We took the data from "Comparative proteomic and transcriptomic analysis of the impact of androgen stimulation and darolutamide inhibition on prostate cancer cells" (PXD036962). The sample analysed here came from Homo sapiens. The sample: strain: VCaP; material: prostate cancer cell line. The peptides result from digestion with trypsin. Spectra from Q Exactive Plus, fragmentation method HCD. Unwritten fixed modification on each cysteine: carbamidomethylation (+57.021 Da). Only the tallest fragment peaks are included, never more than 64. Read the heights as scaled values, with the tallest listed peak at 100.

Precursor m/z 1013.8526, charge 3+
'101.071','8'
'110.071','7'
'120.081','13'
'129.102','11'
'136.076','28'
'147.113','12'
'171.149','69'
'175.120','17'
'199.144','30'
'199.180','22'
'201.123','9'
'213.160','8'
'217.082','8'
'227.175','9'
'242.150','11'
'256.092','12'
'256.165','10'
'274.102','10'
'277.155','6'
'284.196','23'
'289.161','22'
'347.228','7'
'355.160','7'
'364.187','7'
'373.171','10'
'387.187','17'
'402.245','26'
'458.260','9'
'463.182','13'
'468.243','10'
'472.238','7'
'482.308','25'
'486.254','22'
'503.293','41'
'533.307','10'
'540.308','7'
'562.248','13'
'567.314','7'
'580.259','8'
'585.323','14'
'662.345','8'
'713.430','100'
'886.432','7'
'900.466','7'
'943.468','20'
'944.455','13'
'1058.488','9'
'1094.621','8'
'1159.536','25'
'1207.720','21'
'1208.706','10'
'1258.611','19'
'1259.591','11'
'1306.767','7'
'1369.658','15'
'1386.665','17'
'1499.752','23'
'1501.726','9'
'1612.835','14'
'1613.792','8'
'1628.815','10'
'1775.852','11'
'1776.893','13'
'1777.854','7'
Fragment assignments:
147.113,y1 +K
347.228,y3 +TV
533.307,y4 +W
662.345,y5 +E
886.432,y7 +SH
943.468,y8 +G
1058.488,y9 +D
1159.536,y10 +T
1258.611,y11 +V
1386.665,y12 +Q
1499.752,y13 +I
1612.835,y14 +I
199.144,b2 +VV
256.165,b3 +G
472.238,b5 +SE
585.323,b6 +L
900.466,b9 +VDT
129.102,y1-H2O
567.314,b6-H2O
171.149,a2
256.092,GSE-H2O internal
274.102,GSE internal
364.187,YTV internal
373.171,VGSE internal
387.187,GSEL internal
101.071,immonium Q
110.071,immonium H
136.076,immonium Y
Best match: VVGSELVDTYTVYIIQVTDGSHEWTVK with an M+1 precursor [90%]
Modified residues: none
Elemental formula: C138H212N32O45
Explained intensity: 42%
Backbone bonds with an ion: 17 of 26
Taxon: Homo sapiens
Order taken from the database: S4-E5, V7-T9, Y10-Y13, S21-H22, T25-V26